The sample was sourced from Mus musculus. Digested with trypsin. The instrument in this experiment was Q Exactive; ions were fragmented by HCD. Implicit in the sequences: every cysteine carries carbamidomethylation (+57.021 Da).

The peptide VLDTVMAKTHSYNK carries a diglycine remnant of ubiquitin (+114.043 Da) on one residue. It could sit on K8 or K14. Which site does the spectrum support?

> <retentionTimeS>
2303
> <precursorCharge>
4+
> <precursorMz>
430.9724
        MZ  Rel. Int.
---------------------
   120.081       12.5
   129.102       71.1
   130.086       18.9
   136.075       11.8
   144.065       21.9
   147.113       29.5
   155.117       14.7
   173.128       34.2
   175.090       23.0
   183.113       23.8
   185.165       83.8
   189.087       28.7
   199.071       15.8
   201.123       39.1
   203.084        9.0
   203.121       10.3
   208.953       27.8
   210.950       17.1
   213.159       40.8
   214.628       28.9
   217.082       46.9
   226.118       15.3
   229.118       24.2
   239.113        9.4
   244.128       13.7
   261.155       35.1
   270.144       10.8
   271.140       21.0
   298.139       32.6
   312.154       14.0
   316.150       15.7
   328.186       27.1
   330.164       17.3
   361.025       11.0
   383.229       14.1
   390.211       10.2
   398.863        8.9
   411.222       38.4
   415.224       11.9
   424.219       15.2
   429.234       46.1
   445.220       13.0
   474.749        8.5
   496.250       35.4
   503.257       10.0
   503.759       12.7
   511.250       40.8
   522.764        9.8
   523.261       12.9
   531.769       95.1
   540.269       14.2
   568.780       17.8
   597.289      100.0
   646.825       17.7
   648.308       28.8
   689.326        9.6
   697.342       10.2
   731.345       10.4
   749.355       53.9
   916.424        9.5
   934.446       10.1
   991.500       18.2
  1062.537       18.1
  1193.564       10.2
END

The peptide is VLDTVMAK[+114.0429]THSYNK, with the modification on K8. When tested against y1 at 147.113, y4 at 511.250 and y6 at 749.355, the placement at K8 holds and the placement at K14 does not.

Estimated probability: 99%
What each peak is: 147.113 = y1 +K; 261.155 = y2 +N; 424.219 = y3 +Y; 511.250 = y4 +S; 648.308 = y5 +H; 749.355 = y6 +T; 991.500 = y7 +K[+114.0429]; 496.250 = y7(2+); 1062.537 = y8 +A; 531.769 = y8(2+); 1193.564 = y9 +M; 597.289 = y9(2+); 646.825 = y10(2+) +V; 697.342 = y11(2+) +T; 213.159 = b2 +VL; 328.186 = b3 +D; 429.234 = b4 +T; 129.102 = y1-18; 130.086 = y1-17; 244.128 = y2-17; 731.345 = y6-18; 522.764 = y8-18(2+); 523.261 = y8-17(2+); 411.222 = b4-18; 185.165 = a2; 173.128 = int. TV-28; 175.090 = int. MA-28; 183.113 = int. TV-18; 189.087 = int. DT-28; 199.071 = int. DT-18; 201.123 = int. TV; 203.084 = int. MA; 217.082 = int. DT; 229.118 = int. LD; 239.113 = int. TH; 298.139 = int. DTV-18; 312.154 = int. LDT-18; 316.150 = int. DTV; 330.164 = int. LDT; 445.220 = int. MAK[+114.0429]; 136.075 = imm. Y